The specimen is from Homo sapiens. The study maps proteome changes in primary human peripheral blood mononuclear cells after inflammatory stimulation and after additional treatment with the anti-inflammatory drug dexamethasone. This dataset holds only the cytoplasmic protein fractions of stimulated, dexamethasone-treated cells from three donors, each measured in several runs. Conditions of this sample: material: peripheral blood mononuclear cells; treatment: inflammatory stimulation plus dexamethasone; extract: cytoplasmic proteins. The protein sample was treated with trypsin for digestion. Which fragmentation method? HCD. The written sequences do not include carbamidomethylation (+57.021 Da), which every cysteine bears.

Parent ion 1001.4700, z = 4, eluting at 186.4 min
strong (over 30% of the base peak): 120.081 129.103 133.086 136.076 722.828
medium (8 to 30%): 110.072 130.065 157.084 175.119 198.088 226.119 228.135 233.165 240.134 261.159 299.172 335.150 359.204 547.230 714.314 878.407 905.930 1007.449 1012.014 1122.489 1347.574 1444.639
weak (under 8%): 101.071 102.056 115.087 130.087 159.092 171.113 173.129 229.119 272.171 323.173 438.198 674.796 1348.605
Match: LFFDKRDNSDFDLLTVSETANEPPQDEGNSFNSPR picked at isotope +1
Reliability: 0.85
PTMs: none
Chemical formula: C173H257N47O63
Calculated monoisotopic mass: 4000.8351 Da
Share of listed intensity explained: 55%
Organism: Homo sapiens
Neutral mass: 4001.851 Da (M+1 peak)
Peak annotations: imm(Q) 101.071; imm(E) 102.056; imm(F) 120.081; y1 175.119; PQ internal 226.119; DL internal 229.119; a2 233.165; b2 261.159; y2 272.171; PPQ internal 323.173; y3 359.204; NEPP internal 438.198; y13-NH3^2+ 714.314; y13^2+ 722.828; y8 878.407; b15-NH3^2+ 905.930; y9 1007.449; y10 1122.489; y12 1347.574; y13 1444.639